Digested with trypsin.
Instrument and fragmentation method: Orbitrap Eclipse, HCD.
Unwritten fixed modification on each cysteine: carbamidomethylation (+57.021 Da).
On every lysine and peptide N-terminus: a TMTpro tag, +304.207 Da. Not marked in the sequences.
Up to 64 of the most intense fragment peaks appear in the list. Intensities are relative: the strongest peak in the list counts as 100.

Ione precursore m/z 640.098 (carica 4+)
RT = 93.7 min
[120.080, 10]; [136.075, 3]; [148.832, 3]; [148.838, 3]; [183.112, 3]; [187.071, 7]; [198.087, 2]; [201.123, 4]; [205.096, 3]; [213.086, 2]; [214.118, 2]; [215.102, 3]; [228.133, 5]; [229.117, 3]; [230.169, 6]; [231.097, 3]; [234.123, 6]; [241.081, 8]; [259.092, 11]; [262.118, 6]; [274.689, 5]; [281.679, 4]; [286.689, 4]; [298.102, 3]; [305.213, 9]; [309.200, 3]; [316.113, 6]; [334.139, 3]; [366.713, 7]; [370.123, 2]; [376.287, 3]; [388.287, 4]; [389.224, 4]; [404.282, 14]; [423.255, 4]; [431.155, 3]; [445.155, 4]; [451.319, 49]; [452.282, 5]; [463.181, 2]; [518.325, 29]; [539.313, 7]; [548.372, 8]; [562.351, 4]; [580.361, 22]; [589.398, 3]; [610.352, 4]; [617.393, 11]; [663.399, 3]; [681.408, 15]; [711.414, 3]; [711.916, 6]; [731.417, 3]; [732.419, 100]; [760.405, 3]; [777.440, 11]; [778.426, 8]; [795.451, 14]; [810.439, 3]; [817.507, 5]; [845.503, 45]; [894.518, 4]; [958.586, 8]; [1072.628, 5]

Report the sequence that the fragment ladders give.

The neutral mass is 2556.363 Da for the 4+ precursor at m/z 640.098.

y-ion series, C-terminus onward, starting at 19.018 (water plus a proton):
y1 451.319: +432.301 = K(+304.21)
y2 580.361: +129.042 = E
y3 681.408: +101.047 = T
y4 795.451: +114.043 = N
y5 894.518: +99.067 = V
Difference between MH+ and the last y ion: 1662.85 = a stretch that the mass alone does not identify

Take a proton (1.007) as the start and read the b series from the N-terminus:
b1 404.282: +403.275 = V with the terminal +304.21
b2 518.325: +114.043 = N
b3 617.393: +99.068 = V
b4 732.419: +115.026 = D
b5 845.503: +113.084 = L/I
b6 958.586: +113.083 = L/I
b7 1072.628: +114.042 = N

Given the precursor mass, the b ion at 1072.628 and the y ion at 894.518 break bonds that are 591.23 apart: a stretch that the mass alone does not identify

That gives VNVDLLN{591.23}VNTEK; these steps do not settle the rest. L is written for L/I.

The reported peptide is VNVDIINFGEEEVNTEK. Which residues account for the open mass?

- FGEEE: calculated 591.218, observed 591.23
Total: 2556.357 Da calculated, 2556.363 Da from the precursor.

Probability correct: 0.99
Fragment assignments: 120.080 = imm. F | 187.071 = internal GE | 201.123 = internal DI-CO | 205.096 = internal FG | 213.086 = internal TE-H2O | 214.118 = internal NV | 215.102 = internal VD | 228.133 = internal IN | 229.117 = internal DI | 231.097 = internal TE | 234.123 = internal NF-CO | 241.081 = internal EE-H2O | 259.092 = internal EE | 262.118 = internal NF | 281.679 = y2-H2O^2 | 298.102 = internal GEE-H2O | 305.213 = cleaved tag | 316.113 = internal GEE | 334.139 = internal FGE | 376.287 = a1 | 389.224 = y4-H2O^2 | 404.282 = b1 | 445.155 = internal GEEE | 451.319 = y1 | 463.181 = internal FGEE | 518.325 = b2 | 562.351 = y2-H2O | 580.361 = y2 | 589.398 = a3 | 617.393 = b3 | 663.399 = y3-H2O | 681.408 = y3 | 732.419 = b4 | 777.440 = y4-H2O | 778.426 = y4-NH3 | 795.451 = y4 | 817.507 = a5 | 845.503 = b5 | 894.518 = y5 | 958.586 = b6 | 1072.628 = b7